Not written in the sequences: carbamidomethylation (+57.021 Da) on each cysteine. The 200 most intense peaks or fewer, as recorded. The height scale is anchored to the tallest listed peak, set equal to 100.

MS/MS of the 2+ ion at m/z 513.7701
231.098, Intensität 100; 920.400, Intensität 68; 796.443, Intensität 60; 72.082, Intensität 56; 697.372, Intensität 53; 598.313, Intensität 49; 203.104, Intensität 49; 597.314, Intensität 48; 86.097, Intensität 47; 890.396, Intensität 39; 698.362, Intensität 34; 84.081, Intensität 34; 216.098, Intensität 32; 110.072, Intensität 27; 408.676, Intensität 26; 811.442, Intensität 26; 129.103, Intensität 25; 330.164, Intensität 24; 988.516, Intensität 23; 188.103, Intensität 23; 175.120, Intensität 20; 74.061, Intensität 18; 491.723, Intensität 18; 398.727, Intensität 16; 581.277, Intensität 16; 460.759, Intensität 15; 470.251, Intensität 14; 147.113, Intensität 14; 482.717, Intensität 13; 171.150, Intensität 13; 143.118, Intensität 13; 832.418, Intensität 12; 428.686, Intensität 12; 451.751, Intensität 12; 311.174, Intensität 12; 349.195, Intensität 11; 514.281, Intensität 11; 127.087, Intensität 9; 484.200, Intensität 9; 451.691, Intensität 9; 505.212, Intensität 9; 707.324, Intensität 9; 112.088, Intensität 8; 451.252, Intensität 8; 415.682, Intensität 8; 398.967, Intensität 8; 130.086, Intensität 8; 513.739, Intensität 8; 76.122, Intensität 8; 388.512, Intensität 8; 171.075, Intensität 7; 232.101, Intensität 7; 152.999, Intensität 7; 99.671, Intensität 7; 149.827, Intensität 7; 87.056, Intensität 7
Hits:
1) TEVVQTHGR, probability 0.99
Formula: C42H71N15O15
Monoisotopic mass: 1025.5254 Da
Precursor mass error: +0.2 ppm
Matched intensity: 43%
Bonds covered: 5 of 8
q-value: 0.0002
Taxon: Enterobacter cloacae
Neutral mass: 1025.526 Da
Explained peaks:
231.098: b2
796.443: y7
72.082: Imm-V
697.372: y6
598.313: y5
203.104: a2
110.072: Imm-H
330.164: b3
175.120: y1
74.061: a1
398.727: y7²⁺
581.277: y5-NH3
470.251: y4
349.195: y6²⁺
112.088: Imm-R-NH3
232.101: b2 iso1

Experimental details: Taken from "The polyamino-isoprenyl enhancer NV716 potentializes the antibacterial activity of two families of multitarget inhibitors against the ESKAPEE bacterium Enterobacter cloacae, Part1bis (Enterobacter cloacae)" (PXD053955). The sample was obtained from Enterobacter cloacae. Experimental condition: strain: ATCC 23355; material: cell lysate; extract: streptavidin enrichment of click-labelled proteins. Digestion of the proteins employed trypsin. The experiment used Q Exactive Plus as its mass spectrometer. Fragments with a clear isotope pattern were recalculated as singly charged ions.